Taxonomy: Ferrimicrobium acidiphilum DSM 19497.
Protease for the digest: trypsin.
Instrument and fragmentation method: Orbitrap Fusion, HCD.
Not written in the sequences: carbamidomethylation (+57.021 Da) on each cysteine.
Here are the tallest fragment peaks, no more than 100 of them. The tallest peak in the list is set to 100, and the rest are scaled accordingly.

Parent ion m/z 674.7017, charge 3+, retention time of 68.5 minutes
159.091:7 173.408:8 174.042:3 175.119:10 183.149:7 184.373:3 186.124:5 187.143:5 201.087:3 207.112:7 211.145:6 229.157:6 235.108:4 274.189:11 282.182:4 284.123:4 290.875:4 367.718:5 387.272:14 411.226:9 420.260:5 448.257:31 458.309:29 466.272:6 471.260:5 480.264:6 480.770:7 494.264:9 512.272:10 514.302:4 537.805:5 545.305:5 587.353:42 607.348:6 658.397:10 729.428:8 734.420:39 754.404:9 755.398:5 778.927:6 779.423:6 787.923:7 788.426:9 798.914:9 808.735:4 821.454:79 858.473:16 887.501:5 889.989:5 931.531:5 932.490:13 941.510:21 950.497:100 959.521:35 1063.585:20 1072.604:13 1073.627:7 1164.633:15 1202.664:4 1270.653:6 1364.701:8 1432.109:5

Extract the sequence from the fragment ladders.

The precursor at m/z 674.7017, charge 3+, has a neutral mass of 2021.083 Da.

In the y series, reading runs from the C-terminus and begins at water plus a proton (19.018):
y1 175.119: +156.101 = R
y2 274.189: +99.070 = V
y3 387.272: +113.083 = L/I
y4 458.309: +71.037 = A
y5 587.353: +129.044 = E
y6 734.420: +147.067 = F
y7 821.454: +87.034 = S
y8 950.497: +129.043 = E
y9 1063.585: +113.088 = L/I
y10 1164.633: +101.048 = T
y12 1364.701: +200.068 = a gap that may be A + E (this step gives no order)
Last y ion to whole peptide (MH+): 657.39 = an unresolved gap

b series, read from the N-terminus, beginning at a proton (1.007):
b2 186.124: +185.117 = a gap that may be G + K (this step gives no order)
b4 448.257: +262.133 = a gap that may be V + Y (this step gives no order)
b5 545.305: +97.048 = P
b6 658.397: +113.092 = L/I
b7 729.428: +71.031 = A
b8 858.473: +129.045 = E
b9 959.521: +101.048 = T
b10 1072.604: +113.083 = L/I

What the steps support is <gap 185.117><gap 262.133>PLAETLESFEALVR; they leave the rest open. Each L may be isoleucine.

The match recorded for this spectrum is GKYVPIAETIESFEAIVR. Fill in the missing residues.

185.117 = GK (calculated 185.116)
262.133 = YV (calculated 262.132)
Its calculated mass is 2021.083 Da, and the precursor gives 2021.083.

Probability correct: 99%
Fragment assignments: y1 (175.119), y2 (274.189), y3 (387.272), y4 (458.309), y5 (587.353), y6 (734.420), y6^2 (367.718), y7 (821.454), y7^2 (411.226), y8 (950.497), y9 (1063.585), y10 (1164.633), y12 (1364.701), y14^2 (787.923), b2 (186.124), b4 (448.257), b5 (545.305), b6 (658.397), b7 (729.428), b8 (858.473), b9 (959.521), b9^2 (480.264), b10 (1072.604), y8-18 (932.490), y14-18^2 (778.927), y14-17^2 (779.423), b9-18 (941.510), b9-18^2 (471.260), b12-18 (1270.653), a4 (420.260), a9 (931.531), int. PI-28 (183.149), int. AE (201.087), int. SF-28 (207.112), int. PI (211.145), int. SF (235.108), int. PIA (282.182), int. PIAET (512.272), b9^2 isotope (480.770), y14^2 isotope (788.426)